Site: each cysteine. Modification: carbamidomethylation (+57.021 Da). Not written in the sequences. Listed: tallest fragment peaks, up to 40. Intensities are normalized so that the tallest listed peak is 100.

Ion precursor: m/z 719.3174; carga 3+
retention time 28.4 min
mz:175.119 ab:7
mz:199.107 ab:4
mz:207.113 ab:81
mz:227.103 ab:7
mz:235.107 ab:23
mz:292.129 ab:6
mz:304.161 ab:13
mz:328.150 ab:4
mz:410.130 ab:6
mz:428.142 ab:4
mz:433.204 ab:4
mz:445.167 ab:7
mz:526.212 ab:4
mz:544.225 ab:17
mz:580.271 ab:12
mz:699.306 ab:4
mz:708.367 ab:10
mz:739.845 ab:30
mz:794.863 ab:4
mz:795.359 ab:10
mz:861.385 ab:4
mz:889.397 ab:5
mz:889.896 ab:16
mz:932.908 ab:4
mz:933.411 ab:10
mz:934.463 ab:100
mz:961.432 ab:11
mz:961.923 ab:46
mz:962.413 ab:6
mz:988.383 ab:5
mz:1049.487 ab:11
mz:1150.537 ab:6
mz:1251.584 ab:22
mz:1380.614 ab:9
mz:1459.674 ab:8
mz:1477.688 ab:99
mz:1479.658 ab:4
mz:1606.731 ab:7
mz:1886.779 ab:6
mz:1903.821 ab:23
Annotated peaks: y_1 (175.119), EP-CO internal (199.107), a_2 (207.113), EP internal (227.103), b_2 (235.107), b_3 (292.129), y_2 (304.161), PET internal (328.150), y_3 (433.204), PETTD internal (544.225), y_4 (580.271), y_5 (708.367), y_13-H2O 2+ (794.863), y_13-NH3 2+ (795.359), y_15 2+ (889.397), y_16 2+ (932.908), y_7 (934.463), y_17 2+ (961.432), y_8 (1049.487), y_9 (1150.537), y_10 (1251.584), y_11 (1380.614), y_12-H2O (1459.674), y_12 (1477.688), y_13 (1606.731), y_17-H2O (1903.821)
Sequence: AYGSGNEPETTDPEKFEER
Certainty: 99%
Share of listed intensity explained: 77%
Bond coverage: 15 of 18
Protein: Glutamate synthase [NADH] (SMACR_02431, A0A8S8ZNE8)
Protein's organism: Sordaria macrospora
Measured neutral mass: 2154.930 Da
Stretches of unproven order: A1-Y2, G5-N6, P13-E14

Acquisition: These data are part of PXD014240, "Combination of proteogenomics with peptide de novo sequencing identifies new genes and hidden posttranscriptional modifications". Taxonomy: Sordaria macrospora. Digested with trypsin.